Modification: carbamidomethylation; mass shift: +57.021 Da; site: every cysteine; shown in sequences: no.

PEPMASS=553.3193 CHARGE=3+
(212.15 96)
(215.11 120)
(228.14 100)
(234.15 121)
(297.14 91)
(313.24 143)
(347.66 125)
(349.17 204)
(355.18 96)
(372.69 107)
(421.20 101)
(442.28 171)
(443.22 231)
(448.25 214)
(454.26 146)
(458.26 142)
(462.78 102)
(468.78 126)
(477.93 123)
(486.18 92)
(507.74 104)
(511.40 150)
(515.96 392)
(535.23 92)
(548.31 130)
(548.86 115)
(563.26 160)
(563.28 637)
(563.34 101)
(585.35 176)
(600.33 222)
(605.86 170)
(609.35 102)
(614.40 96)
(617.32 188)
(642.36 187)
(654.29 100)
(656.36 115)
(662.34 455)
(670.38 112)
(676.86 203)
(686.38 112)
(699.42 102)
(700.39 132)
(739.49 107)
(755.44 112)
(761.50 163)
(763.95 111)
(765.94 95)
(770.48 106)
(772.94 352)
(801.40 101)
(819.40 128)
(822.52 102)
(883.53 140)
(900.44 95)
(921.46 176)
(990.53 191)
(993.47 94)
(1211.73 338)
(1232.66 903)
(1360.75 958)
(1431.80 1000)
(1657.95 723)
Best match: LLAKLEAEKVDVDSK - 99%
Calculated mass: 1656.9298 Da
Mass error: +3.8 ppm
Matched intensity: 40%
Bonds covered: 11 of 14
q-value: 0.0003
Fragment ions: 234.15 is y(2) | 349.17 is y(3) | 443.22 is internal-LEAE | 448.25 is y(4) | 563.26 is y(5) | 605.86 is b(11)^2 | 662.34 is y(6) | 739.49 is b(7) | 763.95 is y(14)-H2O^2 | 772.94 is y(14)^2 | 990.53 is y(9) | 1232.66 is y(11) | 1360.75 is y(12) | 1431.80 is y(13)

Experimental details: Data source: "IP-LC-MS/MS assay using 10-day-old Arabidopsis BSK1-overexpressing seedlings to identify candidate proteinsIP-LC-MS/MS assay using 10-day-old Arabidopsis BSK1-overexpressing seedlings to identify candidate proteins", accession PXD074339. Sample origin: Arabidopsis thaliana. The peptides come from proteins digested with trypsin. MS/MS on timsTOF Pro, fragmentation by CID.